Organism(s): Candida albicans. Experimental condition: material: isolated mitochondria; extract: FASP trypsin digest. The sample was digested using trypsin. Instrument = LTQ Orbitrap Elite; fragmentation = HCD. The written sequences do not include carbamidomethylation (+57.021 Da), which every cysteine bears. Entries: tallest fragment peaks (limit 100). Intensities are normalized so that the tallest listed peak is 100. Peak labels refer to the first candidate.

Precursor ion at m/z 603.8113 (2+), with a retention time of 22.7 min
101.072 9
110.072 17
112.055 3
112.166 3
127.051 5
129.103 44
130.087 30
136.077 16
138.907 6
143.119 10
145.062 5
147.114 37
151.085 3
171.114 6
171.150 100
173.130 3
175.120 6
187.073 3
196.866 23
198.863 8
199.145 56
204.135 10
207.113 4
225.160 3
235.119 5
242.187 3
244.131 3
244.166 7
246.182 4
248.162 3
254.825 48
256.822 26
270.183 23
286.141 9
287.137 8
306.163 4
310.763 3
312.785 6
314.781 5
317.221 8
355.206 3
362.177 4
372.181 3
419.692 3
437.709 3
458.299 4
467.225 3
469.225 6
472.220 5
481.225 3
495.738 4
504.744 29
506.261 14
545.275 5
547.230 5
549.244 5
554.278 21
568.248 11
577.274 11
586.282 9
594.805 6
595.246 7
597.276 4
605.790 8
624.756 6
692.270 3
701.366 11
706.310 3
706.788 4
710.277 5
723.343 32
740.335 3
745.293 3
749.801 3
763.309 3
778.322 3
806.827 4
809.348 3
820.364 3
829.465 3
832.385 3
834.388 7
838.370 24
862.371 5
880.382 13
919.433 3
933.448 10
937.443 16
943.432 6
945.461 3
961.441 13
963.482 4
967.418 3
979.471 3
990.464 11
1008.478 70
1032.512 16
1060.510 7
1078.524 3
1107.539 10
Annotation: 147.11 y1 +K, 246.18 y2 +V, 701.37 y7, 838.37 y8 +D(+21.98), 419.69 y8++, 937.44 y9 +V, 469.23 y9++, 1008.48 y10 +A, 504.74 y10++, 1107.54 y11 +V, 554.28 y11++, 199.15 b2 +VV, 270.18 b3 +A, 506.26 b5 +VD(+21.98), 437.71 b9++, 961.44 b10 +S, 481.23 b10++, 1060.51 b11 +V, 129.10 y1-H2O, 130.09 y1-NH3, 820.36 y8-H2O, 919.43 y9-H2O, 990.46 y10-H2O, 495.74 y10-H2O++, 545.28 y11-H2O++, 943.43 b10-H2O, 472.22 b10-H2O++, 171.15 a2, 242.19 a3, 933.45 a10, 1032.51 a11, 594.81 p-H2O++, 127.05 int GS-H2O, 143.12 int VA-CO, 145.06 int GS, 171.11 int VA, 110.07 immonium H
Candidate: VVAVDHGSSSVK and a sodium ion in place of a proton (+21.982 Da), position not fixed by the fragments
Confidence in the match: 0.90
Organism: Candida albicans
Neutral mass: 1205.608 Da